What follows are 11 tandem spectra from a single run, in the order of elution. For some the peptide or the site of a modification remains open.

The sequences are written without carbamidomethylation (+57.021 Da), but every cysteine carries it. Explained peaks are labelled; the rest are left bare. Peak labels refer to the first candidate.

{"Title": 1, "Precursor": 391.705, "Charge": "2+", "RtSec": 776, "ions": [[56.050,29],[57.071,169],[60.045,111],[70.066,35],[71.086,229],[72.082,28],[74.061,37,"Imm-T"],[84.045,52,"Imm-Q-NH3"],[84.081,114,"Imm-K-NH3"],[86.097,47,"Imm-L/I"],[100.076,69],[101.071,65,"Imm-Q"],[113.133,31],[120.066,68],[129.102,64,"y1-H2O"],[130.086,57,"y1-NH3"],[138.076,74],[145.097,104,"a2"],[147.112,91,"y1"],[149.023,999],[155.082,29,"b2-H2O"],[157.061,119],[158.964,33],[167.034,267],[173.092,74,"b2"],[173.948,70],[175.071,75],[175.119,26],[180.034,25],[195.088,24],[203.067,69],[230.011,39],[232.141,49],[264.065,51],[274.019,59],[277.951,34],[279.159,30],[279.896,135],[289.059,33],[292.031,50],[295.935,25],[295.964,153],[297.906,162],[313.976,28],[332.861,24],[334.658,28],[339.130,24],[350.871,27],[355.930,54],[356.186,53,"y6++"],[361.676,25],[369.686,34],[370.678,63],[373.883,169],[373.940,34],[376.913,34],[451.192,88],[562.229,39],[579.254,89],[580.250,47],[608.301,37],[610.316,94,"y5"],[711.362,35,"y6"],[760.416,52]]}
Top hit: ATAEQLK and a sodium ion in place of a proton (+21.982 Da), position not fixed by the fragments
Reliability: 30%
Alternatives: anything else (prob. 70%)

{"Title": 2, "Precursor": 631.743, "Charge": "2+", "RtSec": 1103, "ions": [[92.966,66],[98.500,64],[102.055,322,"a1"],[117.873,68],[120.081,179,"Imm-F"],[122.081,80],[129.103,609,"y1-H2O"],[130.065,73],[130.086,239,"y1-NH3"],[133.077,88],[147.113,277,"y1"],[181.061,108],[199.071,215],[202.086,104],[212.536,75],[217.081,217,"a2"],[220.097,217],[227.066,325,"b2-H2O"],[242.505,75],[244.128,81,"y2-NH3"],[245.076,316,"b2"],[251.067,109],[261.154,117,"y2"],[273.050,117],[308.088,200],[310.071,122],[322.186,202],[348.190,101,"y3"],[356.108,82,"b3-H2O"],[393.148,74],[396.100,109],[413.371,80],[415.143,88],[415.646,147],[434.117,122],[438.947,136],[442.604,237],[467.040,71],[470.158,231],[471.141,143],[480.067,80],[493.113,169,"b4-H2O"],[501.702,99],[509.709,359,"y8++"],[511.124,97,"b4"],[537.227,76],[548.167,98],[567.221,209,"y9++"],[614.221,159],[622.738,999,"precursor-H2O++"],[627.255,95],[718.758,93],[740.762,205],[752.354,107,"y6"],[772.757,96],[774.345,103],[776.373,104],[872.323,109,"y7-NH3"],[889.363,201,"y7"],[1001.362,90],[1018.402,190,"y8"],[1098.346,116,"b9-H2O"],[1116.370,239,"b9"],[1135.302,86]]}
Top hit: EDEDFQESNK with a sodium ion in place of a proton (+21.982 Da); the site is not settled
Reliability: 90%
Alternatives: none
Source protein: Ceruloplasmin (Cp, Q61147)
Protein's organism: Mus musculus

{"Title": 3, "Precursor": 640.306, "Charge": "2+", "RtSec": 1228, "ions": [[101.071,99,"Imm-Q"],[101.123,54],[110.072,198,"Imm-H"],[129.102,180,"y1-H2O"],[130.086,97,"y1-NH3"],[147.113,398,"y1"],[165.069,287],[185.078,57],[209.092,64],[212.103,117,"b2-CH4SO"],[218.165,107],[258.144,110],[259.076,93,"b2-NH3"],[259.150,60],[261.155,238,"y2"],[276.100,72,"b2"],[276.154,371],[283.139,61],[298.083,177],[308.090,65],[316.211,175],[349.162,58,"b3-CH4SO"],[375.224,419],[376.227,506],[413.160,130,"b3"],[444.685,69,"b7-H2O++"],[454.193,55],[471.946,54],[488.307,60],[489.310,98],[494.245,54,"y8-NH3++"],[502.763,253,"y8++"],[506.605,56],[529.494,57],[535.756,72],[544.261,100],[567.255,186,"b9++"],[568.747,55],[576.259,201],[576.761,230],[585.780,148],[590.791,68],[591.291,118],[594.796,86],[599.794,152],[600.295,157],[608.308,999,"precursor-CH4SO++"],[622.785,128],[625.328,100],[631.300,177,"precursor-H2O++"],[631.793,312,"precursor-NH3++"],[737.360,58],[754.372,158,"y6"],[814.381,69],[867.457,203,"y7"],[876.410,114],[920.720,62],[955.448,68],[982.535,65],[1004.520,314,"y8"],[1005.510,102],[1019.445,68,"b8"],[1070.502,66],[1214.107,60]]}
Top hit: M[Oxidation]QHLEQTLNK plus a sodium ion in place of a proton (+21.982 Da), site not determined
Reliability: 90%
Alternatives: none

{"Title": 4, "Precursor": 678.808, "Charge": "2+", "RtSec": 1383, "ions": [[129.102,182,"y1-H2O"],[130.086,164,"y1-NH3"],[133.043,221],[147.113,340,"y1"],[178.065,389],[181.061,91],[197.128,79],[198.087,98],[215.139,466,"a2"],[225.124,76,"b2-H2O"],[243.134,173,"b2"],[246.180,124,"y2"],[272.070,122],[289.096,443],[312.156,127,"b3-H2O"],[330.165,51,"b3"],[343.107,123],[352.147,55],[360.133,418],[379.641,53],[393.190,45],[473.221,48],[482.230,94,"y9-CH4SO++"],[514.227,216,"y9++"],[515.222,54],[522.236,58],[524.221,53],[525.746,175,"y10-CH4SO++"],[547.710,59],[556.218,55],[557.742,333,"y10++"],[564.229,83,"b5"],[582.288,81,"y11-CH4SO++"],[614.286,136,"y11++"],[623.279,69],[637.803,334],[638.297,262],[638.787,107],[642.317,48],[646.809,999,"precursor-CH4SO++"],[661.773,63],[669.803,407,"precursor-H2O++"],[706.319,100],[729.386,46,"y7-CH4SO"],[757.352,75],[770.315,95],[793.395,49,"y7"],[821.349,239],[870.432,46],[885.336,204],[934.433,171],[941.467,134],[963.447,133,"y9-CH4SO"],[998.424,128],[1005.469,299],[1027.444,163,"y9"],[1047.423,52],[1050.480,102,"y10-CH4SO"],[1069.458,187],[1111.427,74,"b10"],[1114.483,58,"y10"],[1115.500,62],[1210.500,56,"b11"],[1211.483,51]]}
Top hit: ELSPDGTM[Oxidation]NQVK plus a sodium ion in place of a proton (+21.982 Da), site not determined
Reliability: 90%
Alternatives: none
Source protein: Apolipoprotein D (Apod, P51910)
Protein's organism: Mus musculus

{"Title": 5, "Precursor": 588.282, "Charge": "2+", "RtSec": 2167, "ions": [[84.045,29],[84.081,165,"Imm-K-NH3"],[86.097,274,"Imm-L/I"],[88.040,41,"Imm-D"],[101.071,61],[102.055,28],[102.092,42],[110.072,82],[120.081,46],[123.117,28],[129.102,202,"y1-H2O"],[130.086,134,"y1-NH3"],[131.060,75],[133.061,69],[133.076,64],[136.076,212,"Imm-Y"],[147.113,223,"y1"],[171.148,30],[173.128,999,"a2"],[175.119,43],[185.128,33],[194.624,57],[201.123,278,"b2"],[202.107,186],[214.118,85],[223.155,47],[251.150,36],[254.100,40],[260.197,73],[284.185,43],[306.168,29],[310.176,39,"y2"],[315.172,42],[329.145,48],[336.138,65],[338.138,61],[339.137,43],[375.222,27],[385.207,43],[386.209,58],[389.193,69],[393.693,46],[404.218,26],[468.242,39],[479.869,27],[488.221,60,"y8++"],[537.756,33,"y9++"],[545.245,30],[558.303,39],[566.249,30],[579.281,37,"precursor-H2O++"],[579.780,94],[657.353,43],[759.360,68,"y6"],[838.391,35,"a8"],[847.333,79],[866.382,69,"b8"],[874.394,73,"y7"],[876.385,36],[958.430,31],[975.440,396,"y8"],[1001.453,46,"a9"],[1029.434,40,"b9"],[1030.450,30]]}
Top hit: TVTDLENAYK + a sodium ion in place of a proton (+21.982 Da) (site open)
Reliability: 90%
Alternatives: none
Source protein: Beta-hexosaminidase subunit beta (Hexb, P20060)
Protein's organism: Mus musculus

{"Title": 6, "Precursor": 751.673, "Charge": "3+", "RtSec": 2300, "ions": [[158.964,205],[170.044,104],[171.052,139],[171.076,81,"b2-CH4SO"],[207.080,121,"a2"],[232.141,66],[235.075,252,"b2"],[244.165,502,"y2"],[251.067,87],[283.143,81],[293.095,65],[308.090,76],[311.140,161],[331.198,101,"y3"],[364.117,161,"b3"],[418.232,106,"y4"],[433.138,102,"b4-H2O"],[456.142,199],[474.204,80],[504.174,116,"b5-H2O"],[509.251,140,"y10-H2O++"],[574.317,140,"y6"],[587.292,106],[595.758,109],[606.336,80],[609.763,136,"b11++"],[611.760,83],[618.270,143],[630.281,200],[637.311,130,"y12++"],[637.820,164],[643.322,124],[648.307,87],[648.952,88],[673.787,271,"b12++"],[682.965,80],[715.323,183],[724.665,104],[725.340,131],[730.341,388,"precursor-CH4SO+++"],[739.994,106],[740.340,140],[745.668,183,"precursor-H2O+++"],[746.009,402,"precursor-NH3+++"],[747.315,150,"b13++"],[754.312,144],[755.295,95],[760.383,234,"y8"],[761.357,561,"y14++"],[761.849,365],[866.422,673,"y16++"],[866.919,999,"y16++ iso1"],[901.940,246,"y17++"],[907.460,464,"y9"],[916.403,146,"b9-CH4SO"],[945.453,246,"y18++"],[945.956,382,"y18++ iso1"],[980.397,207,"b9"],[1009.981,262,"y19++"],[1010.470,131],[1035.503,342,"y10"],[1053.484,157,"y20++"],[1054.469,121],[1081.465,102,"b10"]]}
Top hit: M[Oxidation]SESAPLPETHQFGEGVSSPK with a sodium ion in place of a proton (+21.982 Da) (unlocalised)
Reliability: 90%
Alternatives: none
Source protein: Neurosecretory protein VGF (Vgf, Q0VGU4)
Protein's organism: Mus musculus

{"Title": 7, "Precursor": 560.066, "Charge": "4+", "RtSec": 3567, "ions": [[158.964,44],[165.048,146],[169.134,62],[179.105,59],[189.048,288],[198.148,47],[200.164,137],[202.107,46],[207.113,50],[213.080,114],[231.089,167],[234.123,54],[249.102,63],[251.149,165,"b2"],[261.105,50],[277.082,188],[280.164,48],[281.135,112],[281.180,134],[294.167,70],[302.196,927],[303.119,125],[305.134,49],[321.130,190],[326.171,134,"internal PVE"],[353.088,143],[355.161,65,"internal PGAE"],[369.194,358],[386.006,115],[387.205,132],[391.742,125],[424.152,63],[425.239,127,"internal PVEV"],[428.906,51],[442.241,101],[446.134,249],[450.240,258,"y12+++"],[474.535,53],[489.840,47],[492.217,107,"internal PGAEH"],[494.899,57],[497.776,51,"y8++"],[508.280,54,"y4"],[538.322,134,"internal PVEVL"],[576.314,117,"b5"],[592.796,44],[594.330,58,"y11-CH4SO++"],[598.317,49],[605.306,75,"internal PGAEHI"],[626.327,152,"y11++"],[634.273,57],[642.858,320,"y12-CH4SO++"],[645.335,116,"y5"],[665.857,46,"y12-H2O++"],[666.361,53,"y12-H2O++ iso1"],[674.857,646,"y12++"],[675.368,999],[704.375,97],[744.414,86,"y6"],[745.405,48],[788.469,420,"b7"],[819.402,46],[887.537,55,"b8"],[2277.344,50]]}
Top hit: IHPVEVLVPGAEHIVHLM[Oxidation]TK as its M+2 isotope
Reliability: 90%
Alternatives: none
Source protein: Neural cell adhesion molecule L1-like protein (Chl1, P70232)
Protein's organism: Mus musculus
Order not shown by the fragments: I1-H2, P3-E5, V6-L7, G10-E12, H13-I14, L17-K20

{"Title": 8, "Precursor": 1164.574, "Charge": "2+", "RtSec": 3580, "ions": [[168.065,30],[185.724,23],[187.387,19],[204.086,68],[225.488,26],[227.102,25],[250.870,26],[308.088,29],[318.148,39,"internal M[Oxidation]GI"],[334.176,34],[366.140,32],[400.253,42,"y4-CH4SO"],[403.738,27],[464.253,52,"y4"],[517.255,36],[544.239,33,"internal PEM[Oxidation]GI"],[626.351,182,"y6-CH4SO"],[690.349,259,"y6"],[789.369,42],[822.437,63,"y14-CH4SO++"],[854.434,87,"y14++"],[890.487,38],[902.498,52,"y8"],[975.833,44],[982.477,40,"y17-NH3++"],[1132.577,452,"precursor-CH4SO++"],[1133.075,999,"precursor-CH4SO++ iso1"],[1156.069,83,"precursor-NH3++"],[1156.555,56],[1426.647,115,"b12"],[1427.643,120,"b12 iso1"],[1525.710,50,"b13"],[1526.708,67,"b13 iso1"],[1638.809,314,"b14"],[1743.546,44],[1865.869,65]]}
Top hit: FSIASDYRLEEDVLPEM[Oxidation]GIK
Reliability: 80%
Alternatives: FSIASN[Deamidated]YRLEEDVLPEM[Oxidation]GIK (prob. 5%); anything else (prob. 15%)

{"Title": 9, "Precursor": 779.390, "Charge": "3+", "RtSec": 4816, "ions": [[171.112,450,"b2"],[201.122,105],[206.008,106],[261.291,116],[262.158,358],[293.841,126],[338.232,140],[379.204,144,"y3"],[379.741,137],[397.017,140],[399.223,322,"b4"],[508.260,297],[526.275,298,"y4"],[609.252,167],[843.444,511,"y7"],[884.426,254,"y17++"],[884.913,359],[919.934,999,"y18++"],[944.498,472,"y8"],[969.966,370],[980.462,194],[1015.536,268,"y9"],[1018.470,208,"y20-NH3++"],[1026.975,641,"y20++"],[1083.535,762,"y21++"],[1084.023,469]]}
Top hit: AVLDVAETGTEAAAATGFIFGFR plus a sodium ion in place of a proton (+21.982 Da), site not determined
Reliability: 40%
Alternatives: anything else (prob. 60%)

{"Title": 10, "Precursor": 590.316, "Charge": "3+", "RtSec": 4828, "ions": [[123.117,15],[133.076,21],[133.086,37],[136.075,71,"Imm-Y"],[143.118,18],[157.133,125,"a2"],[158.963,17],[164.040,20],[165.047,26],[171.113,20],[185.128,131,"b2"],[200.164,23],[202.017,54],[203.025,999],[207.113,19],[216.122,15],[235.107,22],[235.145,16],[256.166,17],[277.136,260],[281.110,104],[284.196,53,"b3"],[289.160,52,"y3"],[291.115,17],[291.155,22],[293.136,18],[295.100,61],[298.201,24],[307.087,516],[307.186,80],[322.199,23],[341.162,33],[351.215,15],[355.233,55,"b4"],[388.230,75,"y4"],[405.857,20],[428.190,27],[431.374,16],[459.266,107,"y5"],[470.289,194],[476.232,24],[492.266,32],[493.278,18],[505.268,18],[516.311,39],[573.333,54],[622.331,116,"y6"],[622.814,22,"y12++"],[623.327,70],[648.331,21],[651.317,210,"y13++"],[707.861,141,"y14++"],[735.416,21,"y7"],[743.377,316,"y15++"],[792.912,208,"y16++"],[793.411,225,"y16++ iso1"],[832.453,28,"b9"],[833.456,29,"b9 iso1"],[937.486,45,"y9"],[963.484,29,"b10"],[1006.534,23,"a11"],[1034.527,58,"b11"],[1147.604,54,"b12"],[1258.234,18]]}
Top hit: ALVALGAVDMALYAVGGR + a sodium ion in place of a proton (+21.982 Da) (site open)
Reliability: 90%
Alternatives: none

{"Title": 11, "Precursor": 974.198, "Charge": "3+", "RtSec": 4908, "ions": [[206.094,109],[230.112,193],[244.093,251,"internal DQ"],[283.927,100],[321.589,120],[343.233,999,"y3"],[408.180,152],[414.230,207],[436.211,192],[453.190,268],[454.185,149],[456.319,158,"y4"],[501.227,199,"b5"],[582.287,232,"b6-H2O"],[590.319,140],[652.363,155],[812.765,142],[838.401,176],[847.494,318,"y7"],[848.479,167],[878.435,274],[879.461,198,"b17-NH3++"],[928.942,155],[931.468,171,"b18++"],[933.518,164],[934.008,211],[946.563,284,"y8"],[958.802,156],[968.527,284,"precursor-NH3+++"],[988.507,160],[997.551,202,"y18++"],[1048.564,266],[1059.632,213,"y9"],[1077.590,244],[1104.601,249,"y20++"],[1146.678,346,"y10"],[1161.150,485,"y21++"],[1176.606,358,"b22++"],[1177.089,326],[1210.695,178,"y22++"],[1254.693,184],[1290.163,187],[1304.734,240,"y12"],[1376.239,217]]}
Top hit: AVDQSVLLTKPEAELSASLVYDLLPVK and a sodium ion in place of a proton (+21.982 Da), position not fixed by the fragments
Reliability: 40%
Alternatives: anything else (prob. 60%)

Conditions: Sample species: Mus musculus. Sample details: material: cerebrospinal fluid; extract: ENRICH-iST bead enrichment. Protein digestion was performed with trypsin. Analysis was carried out on Q Exactive.